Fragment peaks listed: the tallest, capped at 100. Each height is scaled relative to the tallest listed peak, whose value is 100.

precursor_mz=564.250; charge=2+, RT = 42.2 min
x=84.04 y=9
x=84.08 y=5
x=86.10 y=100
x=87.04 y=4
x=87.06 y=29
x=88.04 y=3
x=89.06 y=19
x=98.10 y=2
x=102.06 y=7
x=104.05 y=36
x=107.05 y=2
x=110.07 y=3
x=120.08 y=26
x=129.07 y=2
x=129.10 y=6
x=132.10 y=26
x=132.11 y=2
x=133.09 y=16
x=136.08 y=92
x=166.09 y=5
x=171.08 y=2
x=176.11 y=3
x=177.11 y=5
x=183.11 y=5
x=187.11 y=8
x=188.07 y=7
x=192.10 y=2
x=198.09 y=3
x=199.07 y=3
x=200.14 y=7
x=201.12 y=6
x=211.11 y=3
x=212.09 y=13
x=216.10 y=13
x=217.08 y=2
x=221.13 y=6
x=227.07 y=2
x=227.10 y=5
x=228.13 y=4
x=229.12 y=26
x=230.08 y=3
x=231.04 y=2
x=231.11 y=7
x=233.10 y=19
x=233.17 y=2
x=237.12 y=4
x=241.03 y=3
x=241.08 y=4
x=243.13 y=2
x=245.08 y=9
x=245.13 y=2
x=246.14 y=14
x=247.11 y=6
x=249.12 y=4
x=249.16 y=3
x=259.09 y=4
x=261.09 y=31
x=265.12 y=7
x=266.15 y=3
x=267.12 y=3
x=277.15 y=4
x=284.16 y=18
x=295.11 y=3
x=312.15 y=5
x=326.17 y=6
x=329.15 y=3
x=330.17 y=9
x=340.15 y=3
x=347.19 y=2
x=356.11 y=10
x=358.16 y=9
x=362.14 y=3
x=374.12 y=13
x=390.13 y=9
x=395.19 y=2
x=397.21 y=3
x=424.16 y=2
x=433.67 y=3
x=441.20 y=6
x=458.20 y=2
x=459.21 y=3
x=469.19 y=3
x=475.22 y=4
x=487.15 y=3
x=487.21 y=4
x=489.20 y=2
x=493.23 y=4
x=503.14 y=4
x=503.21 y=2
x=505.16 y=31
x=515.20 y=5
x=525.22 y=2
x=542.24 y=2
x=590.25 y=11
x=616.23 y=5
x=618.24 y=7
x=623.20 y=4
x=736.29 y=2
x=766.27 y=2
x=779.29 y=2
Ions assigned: imm. E-H2O = 84.04; imm. L/I = 86.10; imm. N = 87.06; imm. D = 88.04; imm. E = 102.06; imm. M = 104.05; y1 = 132.10; imm. Y = 136.08; int(TN-H2O) = 198.09; int(TN) = 216.10; int(ED-CO) = 217.08; int(ED-H2O) = 227.07; y2-H2O = 228.13; y2-NH3 = 229.12; a2 = 233.10; int(YT-CO) = 237.12; int(EE-H2O) = 241.08; int(ED) = 245.08; y2 = 246.14; int(YT-H2O) = 247.11; int(IY-CO) = 249.16; int(EE) = 259.09; b2 = 261.09; int(YT) = 265.12; int(IY) = 277.15; y3-NH3 = 330.17; int(EDI-H2O) = 340.15; y3 = 347.19; int(EED-H2O) = 356.11; int(EDI) = 358.16; a3 = 362.14; int(EED) = 374.12; b3 = 390.13; b4-H2O = 487.15; y4-NH3 = 493.23; b4 = 505.16; a5 = 590.25; b5 = 618.24
Match: MEEDIYTNL
Confidence in the match: 0.99
Chemical formula: C48H74N10O19S
Theoretical neutral mass: 1126.4852 Da
Cleavages seen: 7 of 8
From protein: Nesprin-2 (SYNE2, Q8WXH0)
Protein positions: 3367-3375
Neutral mass: 1126.485 Da
Stretches of unproven order: M1-E2

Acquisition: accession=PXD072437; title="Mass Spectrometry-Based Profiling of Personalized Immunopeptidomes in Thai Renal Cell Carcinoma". Sample source (organism): Homo sapiens. Recorded for this sample: material: kidney tumour tissue; clinical group: renal cell carcinoma; extract: HLA class I immunopeptides (W6/32 immunoprecipitation); fraction: 3. The peptides were not produced by a protease digestion step. Tandem mass spectra were obtained on Q Exactive HF.